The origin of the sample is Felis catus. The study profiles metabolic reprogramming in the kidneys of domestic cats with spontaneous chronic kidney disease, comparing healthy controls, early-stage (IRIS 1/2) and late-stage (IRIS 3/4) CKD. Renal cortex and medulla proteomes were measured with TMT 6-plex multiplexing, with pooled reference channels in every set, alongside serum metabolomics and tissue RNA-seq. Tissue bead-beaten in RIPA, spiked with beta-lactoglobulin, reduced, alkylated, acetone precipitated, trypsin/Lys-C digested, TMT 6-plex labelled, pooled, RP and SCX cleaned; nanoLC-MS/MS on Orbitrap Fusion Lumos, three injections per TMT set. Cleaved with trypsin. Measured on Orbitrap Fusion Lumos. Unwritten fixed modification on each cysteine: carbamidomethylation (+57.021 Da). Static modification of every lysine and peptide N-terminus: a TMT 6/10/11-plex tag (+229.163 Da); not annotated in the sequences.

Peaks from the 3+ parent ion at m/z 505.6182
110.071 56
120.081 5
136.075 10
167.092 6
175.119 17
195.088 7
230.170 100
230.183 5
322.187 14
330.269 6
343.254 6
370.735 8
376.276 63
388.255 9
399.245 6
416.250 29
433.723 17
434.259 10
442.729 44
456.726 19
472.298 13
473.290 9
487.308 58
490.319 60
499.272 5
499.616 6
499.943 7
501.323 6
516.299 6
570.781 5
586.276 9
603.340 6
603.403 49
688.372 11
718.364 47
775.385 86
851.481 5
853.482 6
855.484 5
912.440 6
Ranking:
* LEMDGHLNK [99%]
Modified residues: only the fixed ones
Chemical formula: C60[13C]8H113N15[15N]2O19S
Mass error: -0.0 ppm
Share of listed intensity explained: 66%
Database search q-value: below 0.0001
Protein: 45 kDa calcium-binding protein (SDF4, A0ABI7Z9B6)
Protein positions: 77-85
Species: Felis catus
Measured neutral mass: 1513.833 Da
Residues whose order the peaks leave open: none
Ions assigned: {"110.071": "imm(H)", "167.092": "internal GH-CO", "195.088": "internal GH", "230.170": "tag ion", "343.254": "b1", "370.735": "y4^2", "376.276": "y1", "399.245": "y5^2", "456.726": "b6^2", "472.298": "b2", "473.290": "y2-NH3", "490.319": "y2", "499.616": "parent-H2O^3", "499.943": "parent-NH3^3", "603.340": "b3", "603.403": "y3", "718.364": "b4", "775.385": "b5", "912.440": "b6"}